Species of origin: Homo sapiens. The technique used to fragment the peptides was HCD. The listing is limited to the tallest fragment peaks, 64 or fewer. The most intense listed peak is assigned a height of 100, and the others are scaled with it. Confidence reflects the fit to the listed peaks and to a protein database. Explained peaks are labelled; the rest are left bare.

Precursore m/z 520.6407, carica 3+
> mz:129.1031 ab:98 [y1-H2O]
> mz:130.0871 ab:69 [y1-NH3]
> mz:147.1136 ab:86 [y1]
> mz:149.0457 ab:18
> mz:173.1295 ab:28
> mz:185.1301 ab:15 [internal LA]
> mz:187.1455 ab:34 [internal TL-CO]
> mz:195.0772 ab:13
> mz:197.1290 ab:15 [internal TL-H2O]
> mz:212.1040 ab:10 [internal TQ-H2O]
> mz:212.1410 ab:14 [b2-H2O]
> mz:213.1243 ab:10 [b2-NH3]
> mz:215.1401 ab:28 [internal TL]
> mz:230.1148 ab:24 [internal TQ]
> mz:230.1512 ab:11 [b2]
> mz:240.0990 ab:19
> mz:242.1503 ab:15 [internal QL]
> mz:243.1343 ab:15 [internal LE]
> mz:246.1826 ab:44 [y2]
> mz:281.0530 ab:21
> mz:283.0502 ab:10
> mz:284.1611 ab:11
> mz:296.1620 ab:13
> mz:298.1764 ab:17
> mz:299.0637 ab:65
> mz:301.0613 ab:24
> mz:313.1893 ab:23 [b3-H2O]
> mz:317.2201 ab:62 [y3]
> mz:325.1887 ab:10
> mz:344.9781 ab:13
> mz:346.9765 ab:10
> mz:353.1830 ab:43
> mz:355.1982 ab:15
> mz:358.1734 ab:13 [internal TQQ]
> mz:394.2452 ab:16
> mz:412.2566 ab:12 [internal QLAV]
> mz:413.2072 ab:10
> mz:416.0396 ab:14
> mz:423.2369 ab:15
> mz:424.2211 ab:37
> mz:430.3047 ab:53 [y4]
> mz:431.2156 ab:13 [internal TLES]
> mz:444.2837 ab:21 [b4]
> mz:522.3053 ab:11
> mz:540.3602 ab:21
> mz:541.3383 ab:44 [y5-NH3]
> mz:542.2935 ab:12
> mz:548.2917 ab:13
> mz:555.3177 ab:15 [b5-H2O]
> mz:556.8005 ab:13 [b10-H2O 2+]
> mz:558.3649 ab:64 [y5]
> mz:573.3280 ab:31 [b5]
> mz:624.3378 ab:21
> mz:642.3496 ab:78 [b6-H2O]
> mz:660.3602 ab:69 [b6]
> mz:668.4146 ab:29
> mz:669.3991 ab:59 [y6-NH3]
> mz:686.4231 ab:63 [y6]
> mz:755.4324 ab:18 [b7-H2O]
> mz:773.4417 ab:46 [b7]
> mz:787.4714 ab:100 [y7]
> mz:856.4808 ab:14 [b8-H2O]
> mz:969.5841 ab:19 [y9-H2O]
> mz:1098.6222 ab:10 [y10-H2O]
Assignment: KTTLESLTQQLAVK - 99%
Mods: none | Elemental formula: C68H122N18O23 | Precursor error: +4.6 ppm | Backbone bonds with an ion: 11 of 13 | Neutral mass: 1558.900 Da